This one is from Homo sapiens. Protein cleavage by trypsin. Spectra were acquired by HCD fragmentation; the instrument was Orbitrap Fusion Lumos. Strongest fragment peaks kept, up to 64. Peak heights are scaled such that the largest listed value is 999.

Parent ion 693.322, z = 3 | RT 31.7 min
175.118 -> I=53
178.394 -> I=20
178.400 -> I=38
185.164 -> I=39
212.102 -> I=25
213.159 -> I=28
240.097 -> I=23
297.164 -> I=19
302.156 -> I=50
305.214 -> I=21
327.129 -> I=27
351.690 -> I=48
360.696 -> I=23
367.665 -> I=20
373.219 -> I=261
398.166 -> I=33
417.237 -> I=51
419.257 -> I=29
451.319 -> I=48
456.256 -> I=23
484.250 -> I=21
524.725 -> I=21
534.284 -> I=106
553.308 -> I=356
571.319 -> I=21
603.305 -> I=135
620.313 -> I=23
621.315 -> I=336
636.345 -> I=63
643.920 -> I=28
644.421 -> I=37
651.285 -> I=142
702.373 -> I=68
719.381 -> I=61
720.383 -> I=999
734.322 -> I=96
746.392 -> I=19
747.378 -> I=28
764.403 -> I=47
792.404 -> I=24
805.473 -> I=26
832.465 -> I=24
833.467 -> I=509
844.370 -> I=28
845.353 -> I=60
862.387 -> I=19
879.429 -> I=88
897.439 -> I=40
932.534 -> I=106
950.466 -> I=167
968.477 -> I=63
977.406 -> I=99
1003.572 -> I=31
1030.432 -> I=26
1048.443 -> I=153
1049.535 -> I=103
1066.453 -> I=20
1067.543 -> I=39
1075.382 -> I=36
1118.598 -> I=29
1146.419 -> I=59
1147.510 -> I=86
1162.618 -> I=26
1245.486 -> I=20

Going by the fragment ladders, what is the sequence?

The 3+ precursor ion, m/z 693.322, has neutral mass 2076.944 Da.

The y series is read from the C-terminus and starts from water plus a proton (19.018):
y1 175.118: +156.100 = R
y3 373.219: +198.101 = a gap, perhaps P + T
y5 651.285: +278.066 = a gap, perhaps M + M(+15.99)
y? 1075.382: +424.097 = residues left unassigned
y? 1146.419: +71.037 = A
y? 1245.486: +99.067 = V
From the last y ion to the intact peptide (MH+): 832.47 = residues left unassigned

The b series is read from the N-terminus and starts from a proton (1.007):
b1 419.257: +418.250 = N with the terminal +304.21
b2 534.284: +115.027 = D
b3 621.315: +87.031 = S
b4 720.383: +99.068 = V
b5 833.467: +113.084 = L/I
b6 932.534: +99.067 = V
b7 1003.572: +71.038 = A
b8 1118.598: +115.026 = D

Between the cleavages of b 1118.598 and y 651.285, by the precursor mass: 309.08 = residues left unassigned

What the steps support is (+304.21)-NDSVLVAD[309.08][278.066][198.101]R; they leave the rest open. Mass does not tell L from I, so L stands for either.

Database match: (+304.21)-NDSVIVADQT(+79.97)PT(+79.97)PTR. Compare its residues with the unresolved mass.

- QT(+79.97): calculated 309.073, observed 309.08
- PT(+79.97): calculated 278.067, observed 278.066
- PT: calculated 198.100, observed 198.101
The peptide's calculated mass is 2076.945 Da.

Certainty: high
Ions assigned: y(1) = 175.118 | VI-CO internal = 185.164 | VI internal = 213.159 | whole tag = 305.214 | y(6)-H3PO4++ = 367.665 | y(3) = 373.219 | b(1) = 419.257 | y(4)-H3PO4 = 456.256 | y(9)-H3PO4++ = 524.725 | b(2) = 534.284 | y(5)-H3PO4 = 553.308 | b(3)-H2O = 603.305 | b(3) = 621.315 | y(5) = 651.285 | b(4)-H2O = 702.373 | b(4) = 720.383 | y(6)-H3PO4 = 734.322 | a(5) = 805.473 | b(5) = 833.467 | y(7)-H3PO4 = 862.387 | b(6) = 932.534 | y(8)-H3PO4 = 977.406 | b(7) = 1003.572 | y(9)-H3PO4 = 1048.443 | y(8) = 1075.382 | b(8) = 1118.598 | y(9) = 1146.419 | y(10)-H3PO4 = 1147.510 | y(10) = 1245.486